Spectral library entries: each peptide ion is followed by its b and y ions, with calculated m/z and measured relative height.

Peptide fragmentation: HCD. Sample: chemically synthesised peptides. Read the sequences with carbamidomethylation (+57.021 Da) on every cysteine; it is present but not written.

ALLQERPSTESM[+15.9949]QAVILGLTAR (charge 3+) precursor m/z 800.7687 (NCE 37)
175.119[47%] "y(1)"
185.128[50%] "b(2)"
246.156[5%] "y(2)"
298.213[16%] "b(3)"
347.204[4%] "y(3)"
460.288[15%] "y(4)"
517.309[92%] "y(5)"
630.393[84%] "y(6)"
711.415[31%] "b(6)"
743.477[100%] "y(7)"
744.362[12%] "b(13)²⁺"
779.880[6%] "b(14)²⁺"
842.546[94%] "y(8)"
895.500[7%] "b(8)"
913.583[53%] "y(9)"
1041.641[20%] "y(10)"
1125.590[30%] "b(10)"
1212.622[9%] "b(11)"

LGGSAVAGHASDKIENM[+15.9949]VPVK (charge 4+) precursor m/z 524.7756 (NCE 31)
147.113[30%] "y(1)"
171.113[41%] "b(2)"
228.134[10%] "b(3)"
246.181[9%] "y(2)"
315.166[6%] "b(4)"
343.234[30%] "y(3)"
386.203[4%] "b(5)"
442.302[3%] "y(4)"
473.257[3%] "y(8)²⁺"
495.257[7%] "y(13)³⁺"
503.255[3%] "b(16)³⁺"
514.264[5%] "y(14)³⁺"
537.305[4%] "y(9)²⁺"
537.943[16%] "y(15)³⁺"
570.966[21%] "y(16)³⁺"
576.294[14%] "b(13)²⁺"
594.645[28%] "y(17)³⁺"
623.656[16%] "y(18)³⁺"
638.334[14%] "y(11)²⁺"
642.663[41%] "y(19)³⁺"
661.670[100%] "y(20)³⁺"
673.853[14%] "y(12)²⁺"
703.381[14%] "y(6)"
742.382[12%] "y(13)²⁺"
770.893[41%] "y(14)²⁺"
806.412[85%] "y(15)²⁺"
832.423[20%] "y(7)"
855.946[26%] "y(16)²⁺"
891.464[9%] "y(17)²⁺"
945.507[6%] "y(8)"

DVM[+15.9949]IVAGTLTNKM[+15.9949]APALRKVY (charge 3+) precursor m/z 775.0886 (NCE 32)
182.081[18%] "y(1)"
215.103[28%] "b(2)"
362.138[100%] "b(3)"
475.222[26%] "b(4)"
565.346[4%] "y(4)"
574.291[9%] "b(5)"
645.328[8%] "b(6)"
704.392[7%] "y(12)²⁺"
811.458[9%] "y(14)²⁺"
839.969[50%] "y(15)²⁺"
846.520[26%] "y(7)"
875.488[89%] "y(16)²⁺"
917.557[18%] "y(8)"
925.022[78%] "y(17)²⁺"
981.564[28%] "y(18)²⁺"
1055.082[5%] "y(19)²⁺"
1064.592[10%] "y(9)"

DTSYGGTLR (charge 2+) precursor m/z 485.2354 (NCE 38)
175.119[22%] "y(1)"
217.082[10%] "b(2)"
288.203[4%] "y(2)"
304.114[1%] "b(3)"
333.682[1%] "y(6)²⁺"
389.251[3%] "y(3)"
446.272[15%] "y(4)"
503.294[100%] "y(5)"
666.357[41%] "y(6)"
753.389[52%] "y(7)"
854.437[1%] "y(8)"

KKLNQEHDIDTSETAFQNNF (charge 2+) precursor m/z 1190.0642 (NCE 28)
257.197[4%] "b(2)"
280.129[7%] "y(2)"
370.281[5%] "b(3)"
394.172[13%] "y(3)"
484.324[4%] "b(4)"
522.231[26%] "y(4)"
612.383[6%] "b(5)"
669.299[24%] "y(5)"
740.336[7%] "y(6)"
741.425[16%] "b(6)"
769.876[4%] "b(13)²⁺"
820.400[13%] "b(14)²⁺"
841.384[9%] "y(7)"
855.918[35%] "b(15)²⁺"
878.484[18%] "b(7)"
929.453[50%] "b(16)²⁺"
993.482[100%] "b(17)²⁺"
1050.503[45%] "b(18)²⁺"
1106.595[31%] "b(9)"
1107.525[57%] "b(19)²⁺"
1126.017[8%] "y(19)²⁺"
1221.622[27%] "b(10)"
1322.670[6%] "b(11)"
1538.745[5%] "b(13)"

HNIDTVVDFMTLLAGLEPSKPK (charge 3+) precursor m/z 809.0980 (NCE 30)
147.113[11%] "y(1)"
244.166[35%] "y(2)"
252.109[19%] "b(2)"
390.206[10%] "b(7)²⁺"
520.311[14%] "y(10)²⁺"
521.254[32%] "b(9)²⁺"
556.345[52%] "y(5)"
586.774[23%] "b(10)²⁺"
637.298[45%] "b(11)²⁺"
680.336[20%] "b(6)"
750.382[18%] "b(13)²⁺"
779.405[27%] "b(7)"
785.900[11%] "b(14)²⁺"
798.472[18%] "y(7)"
855.493[94%] "y(8)"
894.432[49%] "b(8)"
926.531[100%] "y(9)"
1039.615[51%] "y(10)"
1041.500[33%] "b(9)"
1152.699[14%] "y(11)"
1172.541[10%] "b(10)"
1253.746[16%] "y(12)"
1273.588[19%] "b(11)"
1386.672[10%] "b(12)"

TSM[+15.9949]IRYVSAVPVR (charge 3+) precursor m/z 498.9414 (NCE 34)
175.119[21%] "y(1)"
186.124[15%] "y(3)²⁺"
189.087[12%] "b(2)"
235.658[3%] "y(4)²⁺"
274.187[5%] "y(2)"
303.157[8%] "b(5)²⁺"
336.122[2%] "b(3)"
371.240[100%] "y(3)"
384.689[4%] "b(6)²⁺"
434.223[1%] "b(7)²⁺"
470.309[21%] "y(4)"
477.739[2%] "b(8)²⁺"
523.809[13%] "y(9)²⁺"
541.346[22%] "y(5)"
580.351[30%] "y(10)²⁺"
605.308[10%] "b(5)"
628.378[61%] "y(6)"
653.869[42%] "y(11)²⁺"
697.385[34%] "y(12)²⁺"
727.446[5%] "y(7)"
768.371[12%] "b(6)"
867.439[3%] "b(7)"
890.509[5%] "y(8)"
954.471[4%] "b(8)"
1025.508[14%] "b(9)"
1124.577[1%] "b(10)"

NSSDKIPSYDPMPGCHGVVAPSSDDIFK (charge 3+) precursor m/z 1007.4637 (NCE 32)
147.113[17%] "y(1)"
202.082[31%] "b(2)"
289.114[8%] "b(3)"
294.181[39%] "y(2)"
404.141[35%] "b(4)"
407.265[15%] "y(3)"
522.292[13%] "y(4)"
532.236[35%] "b(5)"
645.320[100%] "b(6)"
724.351[5%] "y(6)"
811.383[10%] "y(7)"
843.401[36%] "y(16)²⁺"
908.436[52%] "y(8)"
957.448[33%] "y(18)²⁺"
979.473[33%] "y(9)"
1078.542[21%] "y(10)"
1107.495[12%] "b(10)"
1177.610[7%] "y(11)"
1188.535[26%] "y(22)²⁺"
1234.631[19%] "y(12)"
1371.690[8%] "y(13)"
1685.795[11%] "y(16)"

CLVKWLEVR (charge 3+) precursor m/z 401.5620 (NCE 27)
175.119[16%] "y(1)"
251.146[1%] "b(4)²⁺"
258.661[5%] "y(4)²⁺"
274.122[29%] "b(2)"
274.187[60%] "y(2)"
344.186[6%] "b(5)²⁺"
351.700[3%] "y(5)²⁺"
373.190[16%] "b(3)"
400.728[2%] "b(6)²⁺"
403.230[100%] "y(3)"
415.748[48%] "y(6)²⁺"
465.282[35%] "y(7)²⁺"
501.285[5%] "b(4)"
516.314[65%] "y(4)"
521.824[16%] "y(8)²⁺"
687.365[12%] "b(5)"
702.393[92%] "y(5)"
800.449[1%] "b(6)"
830.488[11%] "y(6)"
929.557[1%] "y(7)"

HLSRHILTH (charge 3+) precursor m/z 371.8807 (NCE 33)
156.077[100%] "y(1)"
251.150[9%] "b(2)"
257.124[21%] "y(2)"
316.175[8%] "b(5)²⁺"
370.208[4%] "y(3)"
372.717[9%] "b(6)²⁺"
429.259[3%] "b(7)²⁺"
494.283[10%] "b(4)"
631.342[10%] "b(5)"

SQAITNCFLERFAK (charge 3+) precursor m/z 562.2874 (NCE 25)
147.113[1%] "y(1)"
216.098[25%] "b(2)"
218.150[1%] "y(2)"
261.163[1%] "y(4)²⁺"
287.135[8%] "b(3)"
325.685[1%] "y(5)²⁺"
365.218[1%] "y(3)"
400.219[1%] "b(4)"
455.761[1%] "y(7)²⁺"
501.267[1%] "b(5)"
521.319[1%] "y(4)"
535.776[1%] "y(8)²⁺"
592.798[4%] "y(9)²⁺"
643.322[22%] "y(10)²⁺"
650.362[1%] "y(5)"
699.864[24%] "y(11)²⁺"
735.382[100%] "y(12)²⁺"
763.446[1%] "y(6)"
769.875[1%] "b(13)²⁺"
799.411[1%] "y(13)²⁺"
910.515[1%] "y(7)"
922.409[1%] "b(8)"
1070.545[1%] "y(8)"
1184.588[1%] "y(9)"
1285.636[1%] "y(10)"